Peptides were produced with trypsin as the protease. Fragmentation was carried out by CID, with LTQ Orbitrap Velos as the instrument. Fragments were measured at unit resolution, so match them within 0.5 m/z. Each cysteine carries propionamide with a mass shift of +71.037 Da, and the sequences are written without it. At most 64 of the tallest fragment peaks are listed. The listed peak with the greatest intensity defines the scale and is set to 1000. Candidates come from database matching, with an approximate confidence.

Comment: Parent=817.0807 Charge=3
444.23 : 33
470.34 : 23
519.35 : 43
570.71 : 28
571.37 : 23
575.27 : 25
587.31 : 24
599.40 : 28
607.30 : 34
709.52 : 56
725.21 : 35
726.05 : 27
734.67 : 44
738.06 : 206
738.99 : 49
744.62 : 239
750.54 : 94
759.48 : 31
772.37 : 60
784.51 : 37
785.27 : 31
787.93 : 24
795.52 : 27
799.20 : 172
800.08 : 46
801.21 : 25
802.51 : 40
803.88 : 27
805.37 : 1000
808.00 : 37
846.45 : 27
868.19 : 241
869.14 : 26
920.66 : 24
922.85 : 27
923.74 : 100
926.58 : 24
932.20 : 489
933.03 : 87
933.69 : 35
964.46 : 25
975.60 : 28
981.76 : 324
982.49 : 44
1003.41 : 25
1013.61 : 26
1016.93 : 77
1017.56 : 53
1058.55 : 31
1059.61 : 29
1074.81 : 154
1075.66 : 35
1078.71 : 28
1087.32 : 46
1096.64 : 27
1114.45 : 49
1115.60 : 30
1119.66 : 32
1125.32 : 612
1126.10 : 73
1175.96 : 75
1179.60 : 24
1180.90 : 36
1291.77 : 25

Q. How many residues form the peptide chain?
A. It has 22 residues.

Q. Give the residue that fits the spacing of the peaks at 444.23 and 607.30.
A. The spacing comes out at 163.07. That corresponds to tyrosine (Y), residue mass 163.06.

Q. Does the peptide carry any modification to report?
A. No, nothing to report.

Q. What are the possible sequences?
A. VTTDAVQIFGGYGYIKEYPAEK (confidence 0.99)

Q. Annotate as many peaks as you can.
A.
* 444.23 = y4
* 607.30 = y5
* 709.52 = y12^2
* 738.06 = y13^2
* 868.19 = y15^2
* 932.20 = y16^2
* 981.76 = y17^2
* 1074.81 = y19^2
* 1125.32 = y20^2
* 750.54 = y20^3
* 587.31 = b6
* 975.60 = b9
* 846.45 = y7-H2O
* 1179.60 = y10-H2O
* 744.62 = y20-H2O^3

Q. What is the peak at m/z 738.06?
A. Ion: y13^2. m/z: 738.06. Corresponds to the last 13 residues (GGYGYIKEYPAEK), charge 2+.

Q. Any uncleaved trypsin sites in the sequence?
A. 1 found, after K16.